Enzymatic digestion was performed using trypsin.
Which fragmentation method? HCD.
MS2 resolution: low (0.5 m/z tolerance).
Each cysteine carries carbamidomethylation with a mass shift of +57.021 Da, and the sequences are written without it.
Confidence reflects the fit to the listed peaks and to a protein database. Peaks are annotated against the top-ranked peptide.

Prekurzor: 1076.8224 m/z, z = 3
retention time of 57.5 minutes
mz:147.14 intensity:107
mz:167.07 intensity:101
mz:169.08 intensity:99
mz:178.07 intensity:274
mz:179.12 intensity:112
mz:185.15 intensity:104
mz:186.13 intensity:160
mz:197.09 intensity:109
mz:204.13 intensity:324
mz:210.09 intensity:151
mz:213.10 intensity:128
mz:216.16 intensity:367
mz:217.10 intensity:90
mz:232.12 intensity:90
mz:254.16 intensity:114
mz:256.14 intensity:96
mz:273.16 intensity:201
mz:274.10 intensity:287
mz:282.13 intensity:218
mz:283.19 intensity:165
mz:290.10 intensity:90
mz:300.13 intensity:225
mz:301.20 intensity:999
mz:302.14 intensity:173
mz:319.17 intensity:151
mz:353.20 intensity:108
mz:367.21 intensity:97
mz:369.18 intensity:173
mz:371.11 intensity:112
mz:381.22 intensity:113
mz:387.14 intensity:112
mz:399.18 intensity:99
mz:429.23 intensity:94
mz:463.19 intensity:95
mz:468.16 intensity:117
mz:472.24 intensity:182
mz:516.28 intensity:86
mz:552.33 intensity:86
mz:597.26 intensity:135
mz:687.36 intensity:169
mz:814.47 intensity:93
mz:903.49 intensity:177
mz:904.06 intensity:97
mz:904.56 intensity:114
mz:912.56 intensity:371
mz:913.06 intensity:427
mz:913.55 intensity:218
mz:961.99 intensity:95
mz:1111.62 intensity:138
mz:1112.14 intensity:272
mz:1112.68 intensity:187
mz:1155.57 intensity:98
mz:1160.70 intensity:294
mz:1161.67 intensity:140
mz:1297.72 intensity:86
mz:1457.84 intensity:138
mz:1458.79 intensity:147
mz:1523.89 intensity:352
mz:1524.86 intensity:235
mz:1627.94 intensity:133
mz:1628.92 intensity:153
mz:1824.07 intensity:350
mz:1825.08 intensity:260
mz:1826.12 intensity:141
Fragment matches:
y3	301.20
y18++	912.56
b2	216.16
y18	1824.07
y2	204.13
y12	1160.70
y18 13C	1825.08
b3	273.16
y5	472.24
y9	903.49
y7	687.36
y2-H2O	186.13
y12 13C	1161.67
y22++	1111.62
y1	147.14
b3-NH3	256.14
y19++	961.99
b5-H2O	429.23
y16++	814.47
y13	1297.72
y11++	552.33
First choice: SQGSSCALESPDSVPVGICHGSLSESQGNPGK
Match probability: 99%
Precursor mass error: -0.2 ppm
Matched intensity: 42%
Bond coverage: 15 of 31
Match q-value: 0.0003
Residues whose order the peaks leave open: S1-Q2, S4-S10, P11-S13, P15-V16, G17-C19, S22-L23, S24-E25, S26-Q27, G28-N29